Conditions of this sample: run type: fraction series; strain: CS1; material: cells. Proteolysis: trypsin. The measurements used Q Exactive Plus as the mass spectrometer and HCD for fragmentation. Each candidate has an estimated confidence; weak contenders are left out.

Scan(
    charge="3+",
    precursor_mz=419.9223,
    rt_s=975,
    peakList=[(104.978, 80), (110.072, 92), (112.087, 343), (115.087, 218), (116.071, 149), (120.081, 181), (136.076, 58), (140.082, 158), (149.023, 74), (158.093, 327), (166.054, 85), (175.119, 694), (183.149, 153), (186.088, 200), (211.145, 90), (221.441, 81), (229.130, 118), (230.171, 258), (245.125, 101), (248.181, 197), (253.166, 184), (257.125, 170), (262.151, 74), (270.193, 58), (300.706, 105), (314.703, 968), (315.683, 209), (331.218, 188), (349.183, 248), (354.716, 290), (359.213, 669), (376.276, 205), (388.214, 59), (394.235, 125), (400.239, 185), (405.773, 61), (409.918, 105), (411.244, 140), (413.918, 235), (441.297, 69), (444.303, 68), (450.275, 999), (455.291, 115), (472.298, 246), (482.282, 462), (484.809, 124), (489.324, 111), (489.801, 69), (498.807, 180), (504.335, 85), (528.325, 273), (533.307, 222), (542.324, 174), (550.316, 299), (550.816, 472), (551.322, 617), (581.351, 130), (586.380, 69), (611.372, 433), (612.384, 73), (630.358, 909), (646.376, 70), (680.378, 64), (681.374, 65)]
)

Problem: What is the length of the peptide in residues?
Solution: It contains 9 residues.

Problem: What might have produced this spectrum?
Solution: (+229.16)-EIRPLASSR
How sure: confident

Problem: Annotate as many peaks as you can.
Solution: 112.087: immonium R-NH3; 158.093: y(1)-NH3; 175.119: y(1); 183.149: PL-CO internal; 211.145: PL internal; 230.171: intact tag; 245.125: y(2)-NH3; 262.151: y(2); 270.193: IR internal; 314.703: b(3)^2+; 315.683: y(6)^2+; 331.218: a(1); 349.183: y(3); 354.716: b(4)-NH3^2+; 359.213: b(1); 413.918: prec-H2O^3+; 444.303: a(2); 450.275: y(8)^2+; 455.291: b(6)^2+; 472.298: b(2); 489.801: b(7)-H2O^2+; 498.807: b(7)^2+; 533.307: y(5); 542.324: b(8)^2+; 611.372: b(3)-NH3; 630.358: y(6)

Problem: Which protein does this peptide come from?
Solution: Aspartate-semialdehyde dehydrogenase (asd, A0A6P1ZPW2), residues 34 to 42.

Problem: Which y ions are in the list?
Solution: y1, y2, y3, y5, y6 and y8.

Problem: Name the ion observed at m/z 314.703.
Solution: mz=314.703; ion=b(3)^2+; description=the first 3 residues (EIR), charge 2+